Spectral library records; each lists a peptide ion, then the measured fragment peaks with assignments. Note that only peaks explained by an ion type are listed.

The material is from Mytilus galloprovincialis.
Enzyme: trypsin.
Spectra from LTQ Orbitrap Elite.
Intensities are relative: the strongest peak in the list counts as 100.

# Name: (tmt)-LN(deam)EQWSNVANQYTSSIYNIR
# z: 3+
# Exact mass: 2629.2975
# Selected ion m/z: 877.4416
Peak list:
136.076;65 [immonium Y]
159.092;84 [immonium W]
175.120;79 [y1+]
230.171;86 [cleaved tag]
343.255;30 [b1+]
384.232;42 [y3-H2O+]
458.282;55 [b2+]
587.326;80 [b3+]
715.382;73 [b4+]
765.427;39 [y6+]
901.461;47 [b5+]
953.498;42 [y8+]
1102.533;100 [b7+]
1116.560;96 [y9+]
1429.703;64 [y12+]
//
Estimated probability: 0.99

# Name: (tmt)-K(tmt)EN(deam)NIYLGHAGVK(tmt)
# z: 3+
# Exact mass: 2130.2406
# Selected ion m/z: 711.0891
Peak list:
110.071;45 [immonium H]
136.076;11 [immonium Y]
230.170;100 [cleaved tag]
266.125;10 [internal GHA]
294.219;3 [b1++]
308.171;5 [internal LGH]
323.146;7 [internal GHAG]
376.275;44 [y1+]
475.345;11 [y2+]
532.366;54 [y3+]
559.433;4 [a1+]
587.428;6 [b1+]
603.403;73 [y4+]
716.472;7 [b2+]
740.458;13 [y5+]
797.489;20 [y6+]
831.496;99 [b3+]
910.563;7 [y7+]
945.541;57 [b4+]
1030.629;35 [a5+]
1058.627;19 [b5+]
1221.676;28 [b6+]
1300.747;6 [y10+]
//
Estimated probability: 0.98

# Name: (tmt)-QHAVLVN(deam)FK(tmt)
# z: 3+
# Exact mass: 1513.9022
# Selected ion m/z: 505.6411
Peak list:
110.071;9 [immonium H]
120.081;5 [immonium F]
143.118;2 [internal AV-CO]
171.113;1 [internal AV]
230.170;20 [cleaved tag]
330.233;5 [a1+]
358.229;21 [b1+]
376.276;18 [y1+]
467.293;50 [a2+]
495.288;100 [b2+]
523.344;27 [y2+]
538.330;11 [a3+]
566.325;67 [b3+]
621.346;2 [y3-NH3+]
637.401;11 [a4+]
638.371;27 [y3+]
665.393;18 [b4+]
737.439;7 [y4+]
778.476;1 [b5+]
850.526;1 [y5+]
//
Estimated probability: 0.99

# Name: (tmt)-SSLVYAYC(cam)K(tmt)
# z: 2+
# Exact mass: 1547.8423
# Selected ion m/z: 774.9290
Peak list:
136.076;10 [immonium Y]
230.170;100 [cleaved tag]
289.207;15 [a1+]
317.203;27 [b1+]
376.240;15 [a2+]
376.276;17 [y1+]
386.224;7 [b2-H2O+]
404.234;58 [b2+]
489.324;31 [a3+]
499.307;7 [b3-H2O+]
517.318;80 [b3+]
536.307;27 [y2+]
588.391;15 [a4+]
616.386;59 [b4+]
699.370;21 [y3+]
770.408;13 [y4+]
779.450;29 [b5+]
850.488;19 [b6+]
933.472;20 [y5+]
//
Estimated probability: 0.99